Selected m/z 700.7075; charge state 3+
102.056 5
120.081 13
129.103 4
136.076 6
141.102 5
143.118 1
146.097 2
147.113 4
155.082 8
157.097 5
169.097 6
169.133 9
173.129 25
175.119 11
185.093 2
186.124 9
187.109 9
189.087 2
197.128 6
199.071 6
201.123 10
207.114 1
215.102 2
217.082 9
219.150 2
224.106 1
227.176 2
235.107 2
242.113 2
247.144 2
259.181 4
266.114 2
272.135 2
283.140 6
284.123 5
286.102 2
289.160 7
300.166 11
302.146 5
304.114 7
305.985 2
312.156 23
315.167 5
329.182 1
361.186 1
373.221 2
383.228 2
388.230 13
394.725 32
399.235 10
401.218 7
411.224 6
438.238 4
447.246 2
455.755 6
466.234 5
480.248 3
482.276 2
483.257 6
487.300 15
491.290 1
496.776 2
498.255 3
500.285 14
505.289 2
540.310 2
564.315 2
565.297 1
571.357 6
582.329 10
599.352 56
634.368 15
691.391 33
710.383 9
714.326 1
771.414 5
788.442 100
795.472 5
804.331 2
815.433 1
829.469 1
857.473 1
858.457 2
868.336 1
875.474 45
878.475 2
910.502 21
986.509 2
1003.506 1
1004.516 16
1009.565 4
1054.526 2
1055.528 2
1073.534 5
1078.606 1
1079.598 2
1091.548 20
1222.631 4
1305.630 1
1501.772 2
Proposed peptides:
- SINK[Carbamidomethyl]VPVDVSESPGFVVNR (probable)
Modifications: carbamidomethylation on K4
Mass error: -0.2 ppm
Bond coverage: 16 of 18
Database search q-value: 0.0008
From protein: 3-hydroxybutyryl-CoA dehydrogenase (hbd, P45364)
Position in protein: 170-188
Species: Clostridioides difficile
Residues whose order the peaks leave open: S1-I2, P6-V7
Fragment annotation: immonium E 102.06; immonium F 120.08; int. PG 155.08; int. SP-CO 157.10; int. VS-H2O 169.10; int. VP-CO 169.13; a2+ 173.13; y1+ 175.12; int. SP 185.09; int. VS 187.11; int. SE-CO 189.09; int. VP 197.13; int. SE-H2O 199.07; b2+ 201.12; int. VD 215.10; int. SE 217.08; int. FV-CO 219.15; int. SPG 242.11; int. FV 247.14; y2-NH3+ 272.14; int. SES-H2O 286.10; y2+ 289.16; int. NK[Carbamidomethyl] 300.17; int. SES 304.11; int. PVD 312.16; b3+ 315.17; y3+ 388.23; y7++ 394.73; int. NK[Carbamidomethyl]V 399.24; int. PGFV 401.22; int. VPVD 411.22; y8++ 438.24; b8++ 455.76; b4-H2O+ 482.28; b4-NH3+ 483.26; y4+ 487.30; b9-NH3++ 496.78; int. PVDVS 498.26; b4+ 500.29; b9++ 505.29; a5+ 571.36; b5-NH3+ 582.33; b5+ 599.35; y5+ 634.37; y6+ 691.39; y7-NH3+ 771.41; y7+ 788.44; b7+ 795.47; y8-H2O+ 857.47; y8-NH3+ 858.46; y8+ 875.47; b8+ 910.50; y9-H2O+ 986.51; y9+ 1004.52; b9+ 1009.57; y10-H2O+ 1073.53; y10+ 1091.55; y14+ 1501.77

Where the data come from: This one is from Clostridioides difficile 630. Sample details: strain: 630; material: spores; extract: total spore proteins, urea 8 M. Protease used: trypsin. Spectra were recorded on Q Exactive HF using HCD fragmentation.